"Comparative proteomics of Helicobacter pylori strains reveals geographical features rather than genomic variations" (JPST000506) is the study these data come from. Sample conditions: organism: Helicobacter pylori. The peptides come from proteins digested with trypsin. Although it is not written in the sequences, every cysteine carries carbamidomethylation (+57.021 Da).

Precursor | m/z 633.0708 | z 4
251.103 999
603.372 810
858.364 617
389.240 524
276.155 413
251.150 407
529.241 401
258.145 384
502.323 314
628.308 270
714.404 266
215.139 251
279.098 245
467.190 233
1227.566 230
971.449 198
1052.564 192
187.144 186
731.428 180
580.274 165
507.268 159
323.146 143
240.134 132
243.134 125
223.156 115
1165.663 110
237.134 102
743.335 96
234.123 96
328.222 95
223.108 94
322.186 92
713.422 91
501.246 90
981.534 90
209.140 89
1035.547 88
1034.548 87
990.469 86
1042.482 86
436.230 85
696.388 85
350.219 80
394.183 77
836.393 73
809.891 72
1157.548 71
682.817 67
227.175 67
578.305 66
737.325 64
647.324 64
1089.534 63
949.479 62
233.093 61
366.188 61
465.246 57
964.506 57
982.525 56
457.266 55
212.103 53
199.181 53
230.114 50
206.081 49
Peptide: DYIHVDDLANAHLASYQTLLEK - secure, 99%
Modifications: none
Molecular formula: C113H173N29O37
Precursor mass error: -0.2 ppm
Intensity explained: 85%
Order taken from the database: D1-Y2, I3-H4, N10-A11, S15-Y16, E21-K22
Labelled peaks: 276.155 [y(2) +EK], 389.240 [y(3) +L], 502.323 [y(4) +L], 603.372 [y(5) +T], 731.428 [y(6) +Q], 981.534 [y(8) +SY], 1052.564 [y(9) +A], 279.098 [b(2) +DY], 529.241 [b(4) +IH], 628.308 [b(5) +V], 743.335 [b(6) +D], 858.364 [b(7) +D], 971.449 [b(8) +L], 1042.482 [b(9) +A], 1227.566 [b(11) +NA], 682.817 [b(12)^2 +H], 258.145 [y(2)-H2O], 713.422 [y(6)-H2O], 714.404 [y(6)-NH3], 964.506 [y(8)-NH3], 1034.548 [y(9)-H2O], 251.103 [a(2)], 501.246 [a(4)], 187.144 [int. TL-CO], 199.181 [int. LL-CO], 209.140 [int. HV-CO], 212.103 [int. QT-H2O], 215.139 [int. TL], 223.156 [int. IH-CO], 227.175 [int. LL], 230.114 [int. QT], 237.134 [int. HV], 243.134 [int. LE], 251.150 [int. IH], 322.186 [int. AHL], 323.146 [int. NAH], 328.222 [int. TLL], 350.219 [int. IHV], 394.183 [int. ANAH], 436.230 [int. NAHL], 457.266 [int. TLLE], 465.246 [int. IHVD], 467.190 [int. HVDD], 982.525 [y(8)+i], 1035.547 [y(9)-H2O+i]